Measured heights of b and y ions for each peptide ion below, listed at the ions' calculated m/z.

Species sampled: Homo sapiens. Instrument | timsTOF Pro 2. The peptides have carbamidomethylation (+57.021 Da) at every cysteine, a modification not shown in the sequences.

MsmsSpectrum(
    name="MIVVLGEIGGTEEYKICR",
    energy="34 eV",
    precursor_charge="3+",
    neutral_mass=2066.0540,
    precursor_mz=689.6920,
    peaks={335.150: (35.4, "y2"), 344.200: (84.6, "b3"), 448.234: (30.8, "y3"), 576.329: (41.5, "y4"), 578.277: (55.4, "y9++"), 606.788: (53.9, "y10++"), 663.330: (96.9, "y11++"), 727.851: (73.8, "y12++"), 739.392: (100.0, "y5"), 742.417: (55.4, "b7"), 756.362: (81.5, "y13++"), 812.904: (15.4, "y14++"), 862.438: (58.4, "y15++"), 911.972: (64.6, "y16++"), 997.477: (15.4, "y7"), 1098.525: (52.3, "y8"), 1155.546: (90.8, "y9"), 1212.568: (86.1, "y10"), 1325.652: (56.9, "y11"), 1328.677: (21.5, "b13"), 1511.716: (33.8, "y13")}
)

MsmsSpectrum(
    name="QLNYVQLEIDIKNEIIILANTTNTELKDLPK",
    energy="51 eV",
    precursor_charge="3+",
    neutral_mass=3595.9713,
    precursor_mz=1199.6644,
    peaks={242.150: (24.2, "b2"), 244.166: (100.0, "y2"), 356.193: (13.7, "b3"), 357.250: (47.4, "y3"), 472.277: (11.6, "y4"), 519.256: (35.8, "b4"), 529.298: (22.1, "y9++"), 600.372: (64.2, "y5"), 618.325: (44.2, "b5"), 630.346: (33.7, "y11++"), 687.367: (11.6, "y12++"), 713.456: (11.6, "y6"), 722.886: (45.3, "y13++"), 729.404: (56.8, "b12++"), 779.428: (64.2, "y14++"), 786.425: (22.1, "b13++"), 835.970: (62.1, "y15++"), 850.946: (22.1, "b14++"), 859.467: (45.3, "b7"), 892.512: (33.7, "y16++"), 964.030: (24.2, "b16++"), 988.510: (69.5, "b8"), 1020.572: (45.3, "b17++"), 1057.589: (10.5, "y9"), 1070.597: (10.5, "y19++"), 1101.594: (29.5, "b9"), 1112.633: (24.2, "b19++"), 1158.636: (25.3, "y10"), 1191.186: (43.2, "y21++"), 1216.621: (11.6, "b10"), 1248.700: (25.3, "y22++"), 1259.684: (27.4, "y11"), 1270.702: (21.1, "b22++"), 1305.242: (12.6, "y23++"), 1329.705: (11.6, "b11"), 1369.763: (63.1, "y24++"), 1373.727: (49.5, "y12"), 1426.305: (53.7, "y25++"), 1444.764: (54.7, "y13"), 1490.334: (35.8, "y26++"), 1539.868: (10.5, "y27++"), 1620.872: (21.1, "b28++"), 1621.400: (11.6, "y28++"), 1670.932: (87.4, "y15"), 1677.414: (11.6, "b29++"), 1678.422: (27.4, "y29++")}
)

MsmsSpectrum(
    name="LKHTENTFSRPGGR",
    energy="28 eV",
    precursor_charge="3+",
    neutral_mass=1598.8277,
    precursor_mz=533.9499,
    peaks={242.186: (3.8, "b2"), 379.245: (2.6, "b3"), 386.215: (22.1, "y4"), 388.712: (9.9, "y7++"), 439.236: (17.9, "y8++"), 486.251: (7.5, "b8++"), 496.257: (66.6, "y9++"), 529.767: (4.4, "b9++"), 542.316: (1.2, "y5"), 560.778: (22.4, "y10++"), 607.817: (6.4, "b10++"), 609.336: (2.8, "b5"), 611.302: (99.7, "y11++"), 629.348: (1.1, "y6"), 679.832: (100.0, "y12++"), 743.879: (11.3, "y13++"), 776.416: (4.8, "y7"), 991.507: (2.7, "y9"), 1120.549: (1.2, "y10"), 1221.597: (1.2, "y11")}
)

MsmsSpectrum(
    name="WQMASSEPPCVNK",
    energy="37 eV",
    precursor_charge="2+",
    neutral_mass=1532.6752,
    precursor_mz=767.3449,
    peaks={315.145: (36.8, "b2"), 360.224: (12.7, "y3"), 446.186: (28.4, "b3"), 517.223: (42.7, "b4"), 520.255: (15.2, "y4"), 604.255: (14.2, "b5"), 617.308: (12.7, "y5"), 691.287: (25.0, "b6"), 714.360: (100.0, "y6"), 820.329: (18.1, "b7"), 843.403: (4.9, "y7"), 930.435: (40.7, "y8"), 1017.467: (13.2, "y9"), 1088.504: (27.4, "y10"), 1219.545: (35.8, "y11"), 1347.603: (11.8, "y12")}
)

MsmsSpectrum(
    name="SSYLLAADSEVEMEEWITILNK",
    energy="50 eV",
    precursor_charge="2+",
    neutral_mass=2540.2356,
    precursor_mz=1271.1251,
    peaks={374.240: (43.8, "y3"), 451.219: (19.3, "b4"), 588.372: (100.0, "y5"), 887.535: (91.2, "y7"), 1136.547: (82.5, "b11"), 1405.703: (45.6, "y11")}
)